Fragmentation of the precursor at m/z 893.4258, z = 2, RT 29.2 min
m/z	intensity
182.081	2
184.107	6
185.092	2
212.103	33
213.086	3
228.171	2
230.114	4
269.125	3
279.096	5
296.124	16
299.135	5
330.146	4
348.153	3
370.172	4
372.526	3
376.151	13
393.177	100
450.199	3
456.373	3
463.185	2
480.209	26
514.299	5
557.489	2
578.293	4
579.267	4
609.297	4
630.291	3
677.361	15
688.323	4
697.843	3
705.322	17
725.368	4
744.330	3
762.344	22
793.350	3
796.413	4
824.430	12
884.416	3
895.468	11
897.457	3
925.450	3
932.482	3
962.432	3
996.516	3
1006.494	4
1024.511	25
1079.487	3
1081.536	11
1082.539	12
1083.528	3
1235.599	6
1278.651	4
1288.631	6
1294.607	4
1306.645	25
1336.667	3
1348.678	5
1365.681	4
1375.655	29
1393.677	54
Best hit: VKGGTAYFAEGPGASPNY
Match confidence: 99%
Mods: none; Formula: C81H116N20O26; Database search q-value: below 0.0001; Observed mass: 1784.837 Da; Order not fixed by the main ion series: V1-K2, G3-A6, P12-G13
Peak identities:
| m/z | ion |
|---|---|
| 182.081 | y1 |
| 184.107 | internal PN-CO |
| 185.092 | internal SP |
| 212.103 | internal PN |
| 228.171 | b2 |
| 230.114 | internal GTA |
| 279.096 | y2-NH3 |
| 296.124 | y2 |
| 299.135 | internal SPN |
| 370.172 | internal ASPN |
| 376.151 | y3-NH3 |
| 393.177 | y3 |
| 463.185 | y4-NH3 |
| 480.209 | y4 |
| 514.299 | b6 |
| 609.297 | b13-H2O++ |
| 677.361 | b7 |
| 705.322 | y7 |
| 744.330 | y8-H2O |
| 762.344 | y8 |
| 824.430 | b8 |
| 884.416 | precursor-H2O++ |
| 895.468 | b9 |
| 996.516 | a10 |
| 1006.494 | b10-H2O |
| 1024.511 | b10 |
| 1081.536 | b11 |
| 1082.539 | b11 isotope |
| 1235.599 | b13 |
| 1278.651 | a14 |
| 1288.631 | b14-H2O |
| 1306.645 | b14 |
| 1365.681 | a15 |
| 1375.655 | b15-H2O |
| 1393.677 | b15 |

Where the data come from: Source organism: Ferrimicrobium acidiphilum DSM 19497. Recorded for this sample: strain: DSM 19497; material: cells. Protein digestion was performed with trypsin. Recorded with HCD fragmentation (instrument: Orbitrap Fusion).